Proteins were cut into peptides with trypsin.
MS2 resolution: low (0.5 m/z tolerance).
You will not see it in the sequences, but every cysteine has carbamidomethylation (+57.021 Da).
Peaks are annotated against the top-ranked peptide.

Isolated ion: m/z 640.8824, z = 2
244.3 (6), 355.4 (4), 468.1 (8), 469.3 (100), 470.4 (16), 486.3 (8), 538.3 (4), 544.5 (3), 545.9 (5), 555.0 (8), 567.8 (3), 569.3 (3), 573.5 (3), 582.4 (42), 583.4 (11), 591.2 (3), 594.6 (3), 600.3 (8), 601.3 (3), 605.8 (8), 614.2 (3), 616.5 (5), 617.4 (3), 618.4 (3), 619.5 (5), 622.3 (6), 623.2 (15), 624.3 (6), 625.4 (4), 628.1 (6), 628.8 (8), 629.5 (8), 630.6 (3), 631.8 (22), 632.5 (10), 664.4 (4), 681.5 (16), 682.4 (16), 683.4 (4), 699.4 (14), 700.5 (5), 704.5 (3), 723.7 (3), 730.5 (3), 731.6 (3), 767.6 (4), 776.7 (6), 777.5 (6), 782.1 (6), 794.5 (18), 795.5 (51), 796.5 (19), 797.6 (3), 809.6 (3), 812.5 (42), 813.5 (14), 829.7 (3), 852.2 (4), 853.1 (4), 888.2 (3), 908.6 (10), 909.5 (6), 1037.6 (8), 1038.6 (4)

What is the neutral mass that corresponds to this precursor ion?
First m/z − 1.00728, then × 2: 1279.750 Da.

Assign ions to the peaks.
244.3 y2 +PK, 469.3 y4 +PQ, 582.4 y5 +L, 681.5 y6 +V, 795.5 y7 +N, 908.6 y8 +L, 555.0 y10^2 +SL, 605.8 y11^2 +T, 486.3 b5, 699.4 b7 +NV, 812.5 b8 +L, 1037.6 b10 +PQ, 664.4 y6-NH3, 682.4 b7-NH3, 794.5 b8-H2O, 631.8 parent-H2O^2, 470.4 y4+i, 683.4 b7-NH3+i, 700.5 b7+i, 796.5 y7+i, 813.5 b8+i, 1038.6 b10+i

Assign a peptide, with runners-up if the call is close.
ATSLLNVLPQPK [0.99]

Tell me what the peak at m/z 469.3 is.
The peak at m/z 469.3 is assigned to y4, which represents the last 4 residues (PQPK), charge 1+.

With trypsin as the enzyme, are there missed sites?
No, none.